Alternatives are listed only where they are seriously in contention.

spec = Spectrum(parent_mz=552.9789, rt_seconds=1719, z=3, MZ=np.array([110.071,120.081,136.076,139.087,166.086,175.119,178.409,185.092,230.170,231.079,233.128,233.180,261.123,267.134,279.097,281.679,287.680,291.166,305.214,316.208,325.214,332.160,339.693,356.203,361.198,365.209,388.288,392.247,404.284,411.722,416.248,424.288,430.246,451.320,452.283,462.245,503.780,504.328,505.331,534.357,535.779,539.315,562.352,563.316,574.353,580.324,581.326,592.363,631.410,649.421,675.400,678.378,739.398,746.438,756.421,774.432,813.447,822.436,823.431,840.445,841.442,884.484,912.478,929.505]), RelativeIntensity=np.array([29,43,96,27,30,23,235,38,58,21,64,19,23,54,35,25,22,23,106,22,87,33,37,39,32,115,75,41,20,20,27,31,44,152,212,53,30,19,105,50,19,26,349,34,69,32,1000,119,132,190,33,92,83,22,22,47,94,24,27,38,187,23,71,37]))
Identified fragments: -
Peptide call: no confident match
Precursor neutral mass: 1655.915 Da

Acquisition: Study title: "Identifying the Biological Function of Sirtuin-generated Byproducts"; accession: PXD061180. Origin (species): Homo sapiens. Sample conditions: strain: HCT116; material: cell lysate; extract: soluble fraction after 48-58 °C heat gradient; multiplexed treatments: water control, O-acetyl-ADP-ribose, ADP-ribose, nicotinamide, NAD, AMP (1 mM each). Digestion enzyme: trypsin. How were the spectra acquired? On Orbitrap Fusion Lumos, using HCD.